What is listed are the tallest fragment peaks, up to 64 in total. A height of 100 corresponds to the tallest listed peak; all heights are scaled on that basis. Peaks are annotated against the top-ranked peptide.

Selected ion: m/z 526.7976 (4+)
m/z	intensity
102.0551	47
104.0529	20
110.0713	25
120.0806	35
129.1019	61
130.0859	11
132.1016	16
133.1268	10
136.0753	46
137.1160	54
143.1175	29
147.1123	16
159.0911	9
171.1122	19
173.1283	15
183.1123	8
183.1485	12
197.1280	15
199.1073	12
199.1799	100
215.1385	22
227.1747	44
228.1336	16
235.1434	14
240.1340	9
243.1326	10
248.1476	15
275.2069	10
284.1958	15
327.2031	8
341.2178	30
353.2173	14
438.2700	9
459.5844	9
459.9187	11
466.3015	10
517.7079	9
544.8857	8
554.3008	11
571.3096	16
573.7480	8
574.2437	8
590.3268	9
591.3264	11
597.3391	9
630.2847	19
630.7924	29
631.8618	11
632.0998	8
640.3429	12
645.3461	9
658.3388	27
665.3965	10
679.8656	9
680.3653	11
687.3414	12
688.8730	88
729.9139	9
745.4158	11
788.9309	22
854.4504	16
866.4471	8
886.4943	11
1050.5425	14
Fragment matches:
147.1123	y1
275.2069	y2
1050.5425	y8
640.3429	y10++
688.8730	y11++
459.5844	y11+++
745.4158	y12++
788.9309	y13++
854.4504	y14++
227.1747	b2
284.1958	b3
129.1019	y1-H2O
130.0859	y1-NH3
679.8656	y11-H2O++
680.3653	y11-NH3++
597.3391	b6-H2O
199.1799	a2
327.2031	int. PTK
102.0551	E immonium
104.0529	M immonium
120.0806	F immonium
459.9187	y11+++ isotope
Proposed peptide: LLGLMSLPTKEQFEELKK, 0.99
Modifications: none
Calculated monoisotopic mass: 2103.1650 Da
Error: -1.7 ppm
Explained intensity: 47%
Bonds covered: 10 of 17
Organism: Homo sapiens
Order not fixed by the main ion series: T9-K10, E11-L16

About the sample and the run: The sample was taken from Homo sapiens. Conditions of this sample: extract: whole proteome; method: triplex SILAC (light/medium/heavy), basic reversed-phase fractionation, Q Exactive; silac mix: light lenalidomide 1 uM, medium lenalidomide 10 uM, heavy DMSO; fraction: 09. Protein cleavage by trypsin. Fragmentation = HCD.